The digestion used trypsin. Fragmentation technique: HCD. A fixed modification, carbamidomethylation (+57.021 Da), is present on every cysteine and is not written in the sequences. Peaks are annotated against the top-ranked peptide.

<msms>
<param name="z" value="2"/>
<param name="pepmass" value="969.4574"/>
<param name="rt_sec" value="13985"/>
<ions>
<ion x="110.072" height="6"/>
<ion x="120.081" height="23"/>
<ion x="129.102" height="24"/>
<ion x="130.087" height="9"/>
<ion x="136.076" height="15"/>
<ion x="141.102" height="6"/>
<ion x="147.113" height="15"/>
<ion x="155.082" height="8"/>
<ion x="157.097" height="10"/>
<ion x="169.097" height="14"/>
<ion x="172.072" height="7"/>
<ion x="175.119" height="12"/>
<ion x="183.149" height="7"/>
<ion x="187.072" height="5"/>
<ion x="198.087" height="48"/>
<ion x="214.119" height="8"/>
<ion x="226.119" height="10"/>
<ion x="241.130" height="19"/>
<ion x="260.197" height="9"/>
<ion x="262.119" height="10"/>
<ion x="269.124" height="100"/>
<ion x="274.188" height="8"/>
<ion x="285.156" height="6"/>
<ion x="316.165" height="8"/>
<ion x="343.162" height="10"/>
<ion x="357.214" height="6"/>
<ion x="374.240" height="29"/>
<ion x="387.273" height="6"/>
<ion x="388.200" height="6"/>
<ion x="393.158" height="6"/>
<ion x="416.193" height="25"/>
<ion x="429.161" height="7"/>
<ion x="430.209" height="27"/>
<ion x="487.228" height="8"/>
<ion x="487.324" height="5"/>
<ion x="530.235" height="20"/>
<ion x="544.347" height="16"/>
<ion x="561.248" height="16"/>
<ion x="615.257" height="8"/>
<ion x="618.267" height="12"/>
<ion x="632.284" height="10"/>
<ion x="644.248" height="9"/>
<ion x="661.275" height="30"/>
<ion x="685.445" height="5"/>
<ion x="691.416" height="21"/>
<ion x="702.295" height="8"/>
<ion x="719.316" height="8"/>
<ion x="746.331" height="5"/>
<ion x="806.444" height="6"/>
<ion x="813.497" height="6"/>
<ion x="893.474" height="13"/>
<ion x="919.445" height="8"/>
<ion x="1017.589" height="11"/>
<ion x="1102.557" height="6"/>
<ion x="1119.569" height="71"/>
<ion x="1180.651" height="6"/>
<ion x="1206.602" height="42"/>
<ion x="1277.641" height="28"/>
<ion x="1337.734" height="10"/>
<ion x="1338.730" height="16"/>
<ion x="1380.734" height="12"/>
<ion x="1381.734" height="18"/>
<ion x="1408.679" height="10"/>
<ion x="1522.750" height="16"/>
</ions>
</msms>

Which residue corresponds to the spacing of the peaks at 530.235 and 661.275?
The gap comes to 131.040. The residue that fits is methionine (M), residue mass 131.040.

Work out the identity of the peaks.
147.113 -> y1, 260.197 -> y2, 374.240 -> y3, 487.324 -> y4, 544.347 -> y5, 691.416 -> y6, 806.444 -> y7, 893.474 -> y8, 1119.569 -> y10, 1206.602 -> y11, 1277.641 -> y12, 1408.679 -> y13, 919.445 -> y17^2+, 198.087 -> b2, 269.124 -> b3, 416.193 -> b4, 530.235 -> b5, 661.275 -> b6, 129.102 -> y1-H2O, 130.087 -> y1-NH3, 357.214 -> y3-NH3, 644.248 -> b6-NH3, 241.130 -> a3, 388.200 -> a4, 141.102 -> internal-PA-CO, 169.097 -> internal-PA, 262.119 -> internal-FN, 285.156 -> internal-GIN, 316.165 -> internal-PAF, 393.158 -> internal-FNM, 429.161 -> internal-PESD, 430.209 -> internal-PAFN, 561.248 -> internal-PAFNM, 632.284 -> internal-PAFNMA, 120.081 -> imm F

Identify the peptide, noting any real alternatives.
1) [Carbamyl]-GPAFNMASPESDFGINLK: 0.99

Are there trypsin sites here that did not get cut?
No.

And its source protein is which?
Neuroblast differentiation-associated protein AHNAK (AHNAK, Q09666), residues 5545 to 5562.

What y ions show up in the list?
y1, y2, y3, y4, y5, y6, y7, y8, y10, y11, y12, y13 and y17.

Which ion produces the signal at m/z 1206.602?
m/z 1206.602 corresponds to y11, i.e. the last 11 residues (SPESDFGINLK), charge 1+.